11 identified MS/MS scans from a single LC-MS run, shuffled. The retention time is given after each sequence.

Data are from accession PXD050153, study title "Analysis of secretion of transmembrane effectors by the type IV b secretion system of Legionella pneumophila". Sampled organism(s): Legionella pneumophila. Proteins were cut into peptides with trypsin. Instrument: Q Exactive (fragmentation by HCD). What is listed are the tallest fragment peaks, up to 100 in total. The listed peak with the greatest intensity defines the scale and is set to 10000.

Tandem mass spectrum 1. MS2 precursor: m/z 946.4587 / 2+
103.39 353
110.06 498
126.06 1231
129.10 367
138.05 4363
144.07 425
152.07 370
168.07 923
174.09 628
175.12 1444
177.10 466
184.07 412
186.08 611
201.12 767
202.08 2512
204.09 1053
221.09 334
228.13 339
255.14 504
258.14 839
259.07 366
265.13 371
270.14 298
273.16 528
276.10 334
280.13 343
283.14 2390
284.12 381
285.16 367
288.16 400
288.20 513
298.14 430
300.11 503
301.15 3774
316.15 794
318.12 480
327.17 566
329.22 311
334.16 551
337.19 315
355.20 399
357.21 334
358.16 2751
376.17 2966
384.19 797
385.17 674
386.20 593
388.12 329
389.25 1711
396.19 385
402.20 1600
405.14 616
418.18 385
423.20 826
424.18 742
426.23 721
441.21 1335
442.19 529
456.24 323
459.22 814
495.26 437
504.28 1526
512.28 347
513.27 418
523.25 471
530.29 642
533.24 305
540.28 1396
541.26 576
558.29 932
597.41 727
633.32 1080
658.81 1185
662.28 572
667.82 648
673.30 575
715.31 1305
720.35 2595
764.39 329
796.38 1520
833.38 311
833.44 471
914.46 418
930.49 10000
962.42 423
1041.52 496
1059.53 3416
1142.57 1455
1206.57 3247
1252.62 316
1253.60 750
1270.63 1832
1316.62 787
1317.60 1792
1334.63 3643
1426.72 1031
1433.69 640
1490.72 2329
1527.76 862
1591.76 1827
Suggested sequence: NSVTGVQM(+15.99)EPLSEDTLR
Estimated probability: 0.99
Peak labels:
  174.09 a2
  175.12 y1
  184.07 b2-H2O
  201.12 int(VT)
  202.08 b2
  228.13 int(VQ)
  258.14 int(VTG)
  270.14 int(SVT-H2O)
  273.16 a3
  276.10 int(QM(+15.99))
  283.14 b3-H2O
  284.12 b3-NH3
  285.16 int(GVQ)
  288.16 int(SVT)
  288.20 y2
  301.15 b3
  357.21 int(VTGV)
  384.19 b4-H2O
  385.17 b4-NH3
  386.20 int(TGVQ)
  389.25 y3
  402.20 b4
  405.14 int(QM(+15.99)E)
  441.21 b5-H2O
  442.19 b5-NH3
  459.22 b5
  504.28 y4
  530.29 a6
  540.28 b6-H2O
  541.26 b6-NH3
  558.29 b6
  633.32 y5
  658.81 y11-H2O++
  667.82 y11++
  720.35 y6
  764.39 y14-CH4SO++
  796.38 y14++
  833.38 b8
  833.44 y7
  914.46 p-CH4SO++
  930.49 y8
  962.42 b9
  1041.52 y9-H2O
  1059.53 y9
  1142.57 y10-CH4SO
  1206.57 y10
  1270.63 y11-CH4SO
  1316.62 y11-H2O
  1317.60 y11-NH3
  1334.63 y11
  1426.72 y13-CH4SO
  1433.69 y12
  1490.72 y13
  1527.76 y14-CH4SO
  1591.76 y14
RT: 24.9 min

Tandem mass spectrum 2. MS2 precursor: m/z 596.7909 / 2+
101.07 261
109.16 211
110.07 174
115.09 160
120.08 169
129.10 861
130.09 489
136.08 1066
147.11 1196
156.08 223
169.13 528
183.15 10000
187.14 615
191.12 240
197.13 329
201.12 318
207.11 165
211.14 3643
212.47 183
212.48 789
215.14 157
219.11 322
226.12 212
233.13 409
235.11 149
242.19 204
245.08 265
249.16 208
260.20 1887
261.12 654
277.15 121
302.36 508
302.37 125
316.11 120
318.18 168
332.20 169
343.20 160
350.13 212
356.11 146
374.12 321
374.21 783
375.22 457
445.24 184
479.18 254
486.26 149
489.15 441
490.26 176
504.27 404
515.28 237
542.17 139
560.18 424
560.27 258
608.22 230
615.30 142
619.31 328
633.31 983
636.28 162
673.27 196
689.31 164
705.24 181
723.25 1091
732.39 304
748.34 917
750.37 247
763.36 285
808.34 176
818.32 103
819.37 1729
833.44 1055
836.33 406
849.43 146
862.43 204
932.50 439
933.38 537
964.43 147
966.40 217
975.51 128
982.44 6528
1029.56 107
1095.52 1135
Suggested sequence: PIYADEEDIK
Estimated probability: 0.99
Peak labels:
  129.10 y1-H2O
  130.09 y1-NH3
  136.08 immonium Y
  147.11 y1
  183.15 a2
  207.11 int(YA-CO)
  211.14 b2
  235.11 int(YA)
  242.19 y2-H2O
  245.08 int(DE)
  249.16 int(IY-CO)
  260.20 y2
  277.15 int(IY)
  316.11 int(ADE)
  350.13 int(YAD)
  356.11 int(DEE-H2O)
  374.12 int(DEE)
  374.21 b3
  375.22 y3
  445.24 b4
  479.18 int(YADE)
  486.26 y4-H2O
  489.15 int(DEED)
  504.27 y4
  560.27 b5
  615.30 y5-H2O
  633.31 y5
  689.31 b6
  748.34 y6
  819.37 y7
  933.38 b8
  964.43 y8-H2O
  982.44 y8
  1095.52 y9
RT: 19.2 min

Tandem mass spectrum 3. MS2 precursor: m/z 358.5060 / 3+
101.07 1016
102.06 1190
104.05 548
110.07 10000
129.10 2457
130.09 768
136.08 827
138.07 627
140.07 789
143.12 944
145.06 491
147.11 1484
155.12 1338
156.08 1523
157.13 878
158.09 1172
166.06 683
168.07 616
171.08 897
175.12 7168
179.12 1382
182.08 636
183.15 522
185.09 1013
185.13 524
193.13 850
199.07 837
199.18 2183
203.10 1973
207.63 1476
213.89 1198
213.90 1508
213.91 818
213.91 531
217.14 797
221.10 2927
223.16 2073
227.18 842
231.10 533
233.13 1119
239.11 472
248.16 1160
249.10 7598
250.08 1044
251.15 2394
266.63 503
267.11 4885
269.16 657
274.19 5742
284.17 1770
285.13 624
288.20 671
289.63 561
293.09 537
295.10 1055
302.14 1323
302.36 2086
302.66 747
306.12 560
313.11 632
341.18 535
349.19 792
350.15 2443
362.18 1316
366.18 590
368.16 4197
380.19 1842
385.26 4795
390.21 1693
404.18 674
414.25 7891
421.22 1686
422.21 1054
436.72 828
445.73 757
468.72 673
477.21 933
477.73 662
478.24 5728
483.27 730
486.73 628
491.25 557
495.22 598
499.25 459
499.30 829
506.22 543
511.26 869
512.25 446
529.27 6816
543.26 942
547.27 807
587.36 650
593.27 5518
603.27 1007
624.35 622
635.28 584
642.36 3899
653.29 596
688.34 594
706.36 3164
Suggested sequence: TEHLN(+0.98)GM(+15.99)VR
Estimated probability: 0.99
Peak labels:
  102.06 immonium E
  104.05 immonium M
  110.07 immonium H
  158.09 y1-NH3
  175.12 y1
  203.10 a2
  231.10 b2
  274.19 y2
  289.63 b5-H2O++
  350.15 b3-H2O
  362.18 int(EHL-H2O)
  366.18 int(HLN(+0.98))
  368.16 b3
  380.19 int(EHL)
  390.21 y7-CH4SO++
  414.25 y4-CH4SO
  421.22 y3
  422.21 y7++
  477.73 y8-H2O++
  478.24 y4
  486.73 y8++
  495.22 int(EHLN(+0.98))
  529.27 y5-CH4SO
  593.27 y5
  635.28 b6-H2O
  642.36 y6-CH4SO
  653.29 b6
  706.36 y6
RT: 8.8 min

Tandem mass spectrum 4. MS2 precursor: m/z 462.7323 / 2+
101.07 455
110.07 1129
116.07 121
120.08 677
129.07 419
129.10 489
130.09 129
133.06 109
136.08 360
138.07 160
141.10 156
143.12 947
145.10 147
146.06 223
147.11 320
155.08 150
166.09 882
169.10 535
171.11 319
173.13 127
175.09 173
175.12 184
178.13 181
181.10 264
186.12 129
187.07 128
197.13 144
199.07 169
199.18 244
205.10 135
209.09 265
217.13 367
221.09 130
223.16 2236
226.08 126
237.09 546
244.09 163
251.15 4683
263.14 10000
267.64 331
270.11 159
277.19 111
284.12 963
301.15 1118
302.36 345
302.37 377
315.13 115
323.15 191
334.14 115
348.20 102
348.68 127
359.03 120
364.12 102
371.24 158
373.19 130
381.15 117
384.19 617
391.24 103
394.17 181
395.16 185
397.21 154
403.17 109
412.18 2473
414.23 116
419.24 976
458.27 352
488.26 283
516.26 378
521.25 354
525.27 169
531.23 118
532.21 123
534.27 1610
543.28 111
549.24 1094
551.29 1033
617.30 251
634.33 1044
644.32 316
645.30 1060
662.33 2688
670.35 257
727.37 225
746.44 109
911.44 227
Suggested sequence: HLPADQPF
Estimated probability: 0.99
Peak labels:
  101.07 immonium Q
  110.07 immonium H
  120.08 immonium F
  141.10 int(PA-CO)
  166.09 y1
  169.10 int(PA)
  187.07 int(AD)
  223.16 a2
  244.09 int(DQ)
  251.15 b2
  263.14 y2
  267.64 b5++
  284.12 int(PAD)
  315.13 int(ADQ)
  323.15 b6-NH3++
  348.20 b3
  373.19 y3-H2O
  391.24 a4
  397.21 int(LPAD)
  412.18 int(PADQ)
  419.24 b4
  516.26 b5-H2O
  534.27 b5
  634.33 a6
  644.32 b6-H2O
  645.30 b6-NH3
  662.33 b6
RT: 21.6 min

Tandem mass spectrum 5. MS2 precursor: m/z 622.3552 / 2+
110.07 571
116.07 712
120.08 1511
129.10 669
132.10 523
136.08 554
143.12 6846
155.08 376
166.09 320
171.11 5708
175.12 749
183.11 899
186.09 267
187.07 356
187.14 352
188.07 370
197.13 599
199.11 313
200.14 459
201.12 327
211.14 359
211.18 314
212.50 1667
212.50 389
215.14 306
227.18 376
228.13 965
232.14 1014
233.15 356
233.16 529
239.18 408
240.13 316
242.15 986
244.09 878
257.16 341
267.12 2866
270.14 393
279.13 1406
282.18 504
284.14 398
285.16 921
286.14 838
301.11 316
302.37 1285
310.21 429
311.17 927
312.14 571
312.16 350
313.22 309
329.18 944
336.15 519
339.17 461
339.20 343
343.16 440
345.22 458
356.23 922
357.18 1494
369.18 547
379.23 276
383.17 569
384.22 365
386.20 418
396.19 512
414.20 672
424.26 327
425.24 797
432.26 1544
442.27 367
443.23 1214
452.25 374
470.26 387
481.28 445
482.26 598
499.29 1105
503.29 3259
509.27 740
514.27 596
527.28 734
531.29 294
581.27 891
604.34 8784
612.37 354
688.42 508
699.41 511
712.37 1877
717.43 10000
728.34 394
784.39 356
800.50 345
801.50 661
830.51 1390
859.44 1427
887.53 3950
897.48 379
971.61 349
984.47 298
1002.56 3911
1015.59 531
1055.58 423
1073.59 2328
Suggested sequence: GLADGLLTASIGR
Estimated probability: 0.99
Peak labels:
  143.12 a2
  171.11 b2
  175.12 y1
  183.11 int(SI-H2O)
  187.07 int(AD)
  187.14 int(LT-CO)
  197.13 int(LT-H2O)
  201.12 int(SI)
  215.14 int(LT)
  227.18 int(LL)
  232.14 y2
  242.15 b3
  244.09 int(ADG)
  286.14 int(DGL)
  329.18 a4
  339.17 b4-H2O
  345.22 y3
  357.18 b4
  386.20 a5
  396.19 b5-H2O
  414.20 b5
  432.26 y4
  499.29 a6
  503.29 y5
  509.27 b6-H2O
  527.28 b6
  604.34 y6
  699.41 y7-H2O
  717.43 y7
  830.51 y8
  887.53 y9
  1002.56 y10
  1055.58 y11-H2O
  1073.59 y11
RT: 38.6 min

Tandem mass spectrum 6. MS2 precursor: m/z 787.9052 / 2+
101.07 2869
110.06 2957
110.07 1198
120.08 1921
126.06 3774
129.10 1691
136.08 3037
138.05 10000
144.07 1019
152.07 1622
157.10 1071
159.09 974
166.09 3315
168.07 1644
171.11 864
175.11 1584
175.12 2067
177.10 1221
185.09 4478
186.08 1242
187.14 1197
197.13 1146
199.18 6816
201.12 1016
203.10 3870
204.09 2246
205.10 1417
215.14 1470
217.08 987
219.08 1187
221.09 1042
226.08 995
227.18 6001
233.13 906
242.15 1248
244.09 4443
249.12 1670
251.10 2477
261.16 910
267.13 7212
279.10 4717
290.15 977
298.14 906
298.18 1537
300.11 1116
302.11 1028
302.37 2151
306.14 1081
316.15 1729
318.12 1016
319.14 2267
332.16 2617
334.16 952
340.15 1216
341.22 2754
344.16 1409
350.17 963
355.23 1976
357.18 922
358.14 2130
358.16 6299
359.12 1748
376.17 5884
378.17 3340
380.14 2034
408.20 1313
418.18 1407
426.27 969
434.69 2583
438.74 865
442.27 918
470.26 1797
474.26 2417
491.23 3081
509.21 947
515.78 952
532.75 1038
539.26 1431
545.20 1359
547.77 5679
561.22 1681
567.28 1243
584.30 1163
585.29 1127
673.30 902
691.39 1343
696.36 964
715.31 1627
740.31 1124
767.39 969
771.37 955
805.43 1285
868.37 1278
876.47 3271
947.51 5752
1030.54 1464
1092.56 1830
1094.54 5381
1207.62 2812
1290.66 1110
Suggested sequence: LLQAQHNAAM(+15.99)LTTF
Estimated probability: 0.99
Peak labels:
  101.07 immonium Q
  110.07 immonium H
  120.08 immonium F
  166.09 y1
  199.18 a2
  227.18 b2
  249.12 y2-H2O
  267.13 y2
  350.17 y3-H2O
  355.23 b3
  426.27 b4
  438.74 b8++
  474.26 b9++
  539.26 b10-NH3++
  547.77 b10++
  691.39 b6
  696.36 b13-H2O++
  805.43 b7
  876.47 b8
  947.51 b9
  1030.54 b10-CH4SO
  1094.54 b10
  1207.62 b11
  1290.66 b12-H2O
RT: 29.3 min

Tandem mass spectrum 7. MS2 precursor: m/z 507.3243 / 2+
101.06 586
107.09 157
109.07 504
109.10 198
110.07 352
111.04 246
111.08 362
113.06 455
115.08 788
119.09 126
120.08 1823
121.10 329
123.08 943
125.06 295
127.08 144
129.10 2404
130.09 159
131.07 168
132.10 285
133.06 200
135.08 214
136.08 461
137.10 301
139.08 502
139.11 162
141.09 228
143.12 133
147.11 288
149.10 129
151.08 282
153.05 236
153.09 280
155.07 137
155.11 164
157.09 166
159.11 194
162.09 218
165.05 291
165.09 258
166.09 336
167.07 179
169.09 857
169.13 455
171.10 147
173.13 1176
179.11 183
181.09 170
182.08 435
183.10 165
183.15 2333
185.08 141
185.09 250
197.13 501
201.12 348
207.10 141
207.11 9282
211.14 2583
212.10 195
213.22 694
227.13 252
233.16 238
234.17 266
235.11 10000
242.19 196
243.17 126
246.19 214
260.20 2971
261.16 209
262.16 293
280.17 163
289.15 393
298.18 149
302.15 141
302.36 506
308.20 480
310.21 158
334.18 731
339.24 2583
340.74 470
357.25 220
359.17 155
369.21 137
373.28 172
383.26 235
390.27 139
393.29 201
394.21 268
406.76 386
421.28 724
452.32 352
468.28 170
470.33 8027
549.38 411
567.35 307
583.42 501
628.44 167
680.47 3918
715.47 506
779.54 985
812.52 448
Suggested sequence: SFVPIPIKL
Estimated probability: 0.99
Peak labels:
  120.08 immonium F
  132.10 y1
  169.13 int(VP-CO)
  183.15 int(PI-CO)
  197.13 int(VP)
  207.11 a2
  211.14 int(PI)
  235.11 b2
  242.19 y2-H2O
  243.17 y2-NH3
  260.20 y2
  308.20 int(PIP)
  310.21 int(VPI)
  334.18 b3
  339.24 int(PIK)
  340.74 y6++
  373.28 y3
  390.27 y7++
  421.28 int(PIPI)
  452.32 y4-H2O
  470.33 y4
  549.38 int(PIPIK)
  583.42 y5
  680.47 y6
  779.54 y7
RT: 46.4 min

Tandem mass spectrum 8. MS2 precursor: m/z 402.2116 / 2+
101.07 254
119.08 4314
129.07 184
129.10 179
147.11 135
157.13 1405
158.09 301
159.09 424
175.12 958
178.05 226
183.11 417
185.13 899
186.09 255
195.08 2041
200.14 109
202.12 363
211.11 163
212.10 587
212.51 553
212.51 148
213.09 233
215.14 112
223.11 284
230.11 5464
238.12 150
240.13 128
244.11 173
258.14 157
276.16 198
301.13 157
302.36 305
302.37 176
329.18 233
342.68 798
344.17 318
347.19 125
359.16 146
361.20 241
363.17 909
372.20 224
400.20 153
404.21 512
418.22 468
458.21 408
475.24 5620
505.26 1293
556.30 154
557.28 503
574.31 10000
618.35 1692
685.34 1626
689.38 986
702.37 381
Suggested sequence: TQVGGWR
Estimated probability: 0.99
Peak labels:
  101.07 immonium Q
  158.09 y1-NH3
  159.09 immonium W
  175.12 y1
  202.12 a2
  212.10 b2-H2O
  213.09 b2-NH3
  230.11 b2
  238.12 y4++
  244.11 int(GW)
  301.13 int(GGW)
  329.18 b3
  344.17 y2-NH3
  361.20 y2
  400.20 int(VGGW)
  418.22 y3
  458.21 y4-NH3
  475.24 y4
  557.28 y5-NH3
  574.31 y5
  685.34 y6-NH3
  702.37 y6
RT: 14.4 min

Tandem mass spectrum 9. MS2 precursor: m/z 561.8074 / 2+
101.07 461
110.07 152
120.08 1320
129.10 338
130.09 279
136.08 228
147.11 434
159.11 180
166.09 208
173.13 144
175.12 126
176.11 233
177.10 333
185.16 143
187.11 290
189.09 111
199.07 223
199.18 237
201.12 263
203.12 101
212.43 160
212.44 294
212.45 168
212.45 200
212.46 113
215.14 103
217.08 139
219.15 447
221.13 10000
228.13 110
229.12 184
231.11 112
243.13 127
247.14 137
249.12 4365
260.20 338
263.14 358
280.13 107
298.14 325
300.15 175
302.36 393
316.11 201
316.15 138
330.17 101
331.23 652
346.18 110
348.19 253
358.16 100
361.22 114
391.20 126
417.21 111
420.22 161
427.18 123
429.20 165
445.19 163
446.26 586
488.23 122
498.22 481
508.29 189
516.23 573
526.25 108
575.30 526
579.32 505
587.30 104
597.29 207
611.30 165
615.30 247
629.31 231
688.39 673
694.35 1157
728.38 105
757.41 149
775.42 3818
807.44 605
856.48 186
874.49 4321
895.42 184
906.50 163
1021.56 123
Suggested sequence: TFVSLEDALK
Estimated probability: 0.99
Peak labels:
  120.08 immonium F
  129.10 y1-H2O
  130.09 y1-NH3
  147.11 y1
  159.11 int(VS-CO)
  173.13 int(SL-CO)
  187.11 int(VS)
  201.12 int(SL)
  215.14 int(LE-CO)
  219.15 int(FV-CO)
  221.13 a2
  231.11 b2-H2O
  243.13 int(LE)
  247.14 int(FV)
  249.12 b2
  260.20 y2
  300.15 int(DAL)
  316.11 int(EDA)
  330.17 int(SLE)
  331.23 y3
  348.19 b3
  358.16 int(LED)
  417.21 b4-H2O
  429.20 int(LEDA)
  445.19 int(SLED)
  446.26 y4
  575.30 y5
  688.39 y6
  757.41 y7-H2O
  775.42 y7
  856.48 y8-H2O
  874.49 y8
  1021.56 y9
RT: 36.1 min

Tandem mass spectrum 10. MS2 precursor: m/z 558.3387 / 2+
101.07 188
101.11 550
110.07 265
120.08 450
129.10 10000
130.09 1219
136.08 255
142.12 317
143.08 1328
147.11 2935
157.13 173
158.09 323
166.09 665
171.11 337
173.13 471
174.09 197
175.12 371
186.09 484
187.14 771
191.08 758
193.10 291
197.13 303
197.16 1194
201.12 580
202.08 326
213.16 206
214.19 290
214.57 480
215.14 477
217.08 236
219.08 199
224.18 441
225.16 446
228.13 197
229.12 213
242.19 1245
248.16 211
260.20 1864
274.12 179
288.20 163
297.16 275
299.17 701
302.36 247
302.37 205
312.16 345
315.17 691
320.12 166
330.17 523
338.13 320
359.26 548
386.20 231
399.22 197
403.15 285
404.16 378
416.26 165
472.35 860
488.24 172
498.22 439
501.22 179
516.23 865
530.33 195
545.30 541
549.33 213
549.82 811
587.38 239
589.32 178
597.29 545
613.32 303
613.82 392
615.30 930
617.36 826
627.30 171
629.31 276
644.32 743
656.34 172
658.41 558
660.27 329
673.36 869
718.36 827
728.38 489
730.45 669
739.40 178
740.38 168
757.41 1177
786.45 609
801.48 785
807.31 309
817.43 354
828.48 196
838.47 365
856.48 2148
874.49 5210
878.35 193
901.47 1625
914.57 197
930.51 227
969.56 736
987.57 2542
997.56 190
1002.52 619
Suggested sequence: KLSEADLVIK
Estimated probability: 0.99
Peak labels:
  101.11 a1
  129.10 y1-H2O
  130.09 y1-NH3
  147.11 y1
  214.19 a2
  224.18 b2-H2O
  225.16 b2-NH3
  242.19 b2
  260.20 y2
  312.16 int(LSE-H2O)
  330.17 int(LSE)
  359.26 y3
  399.22 int(ADLV)
  403.15 int(SEAD)
  472.35 y4
  549.33 p-H2O++
  549.82 p-NH3++
  587.38 y5
  627.30 b6-NH3
  644.32 b6
  658.41 y6
  739.40 b7-H2O
  740.38 b7-NH3
  757.41 b7
  828.48 a8
  838.47 b8-H2O
  856.48 b8
  874.49 y8
  969.56 b9
  987.57 y9
RT: 21.4 min

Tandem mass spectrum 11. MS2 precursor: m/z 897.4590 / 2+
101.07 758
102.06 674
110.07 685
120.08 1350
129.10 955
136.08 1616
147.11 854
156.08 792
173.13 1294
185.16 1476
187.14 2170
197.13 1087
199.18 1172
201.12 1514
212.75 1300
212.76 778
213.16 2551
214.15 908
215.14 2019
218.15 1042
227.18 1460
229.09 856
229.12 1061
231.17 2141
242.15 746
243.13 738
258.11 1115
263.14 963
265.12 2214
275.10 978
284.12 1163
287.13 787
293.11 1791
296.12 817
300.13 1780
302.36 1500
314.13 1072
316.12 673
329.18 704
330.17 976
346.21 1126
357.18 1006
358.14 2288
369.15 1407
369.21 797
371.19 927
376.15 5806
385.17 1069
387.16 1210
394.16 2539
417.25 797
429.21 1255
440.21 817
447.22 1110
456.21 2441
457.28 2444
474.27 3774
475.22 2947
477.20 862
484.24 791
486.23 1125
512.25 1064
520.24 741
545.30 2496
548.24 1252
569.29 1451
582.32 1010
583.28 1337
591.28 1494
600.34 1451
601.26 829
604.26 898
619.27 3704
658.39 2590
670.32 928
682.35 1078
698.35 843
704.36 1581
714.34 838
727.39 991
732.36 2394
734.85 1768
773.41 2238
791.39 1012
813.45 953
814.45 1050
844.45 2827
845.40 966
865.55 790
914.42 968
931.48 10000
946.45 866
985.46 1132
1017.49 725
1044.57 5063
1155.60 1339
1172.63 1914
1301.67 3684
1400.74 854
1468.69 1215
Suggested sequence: EYTVEQLSADLAGAQAK
Estimated probability: 0.90
Peak labels:
  101.07 immonium Q
  102.06 a1
  129.10 y1-H2O
  136.08 immonium Y
  147.11 y1
  201.12 y2-NH3
  214.15 int(QL-CO)
  218.15 y2
  229.12 int(VE)
  242.15 int(QL)
  258.11 int(EQ)
  265.12 a2
  275.10 b2-H2O
  293.11 b2
  329.18 y3-NH3
  330.17 int(TVE)
  346.21 y3
  357.18 int(VEQ)
  371.19 int(EQL)
  376.15 b3-H2O
  394.16 b3
  417.25 y4
  474.27 y5
  475.22 b4-H2O
  545.30 y6
  604.26 b5-H2O
  658.39 y7
  773.41 y8
  844.45 y9
  845.40 b7-H2O
  931.48 y10
  1044.57 y11
  1155.60 y12-NH3
  1172.63 y12
  1301.67 y13
  1400.74 y14
RT: 38.0 min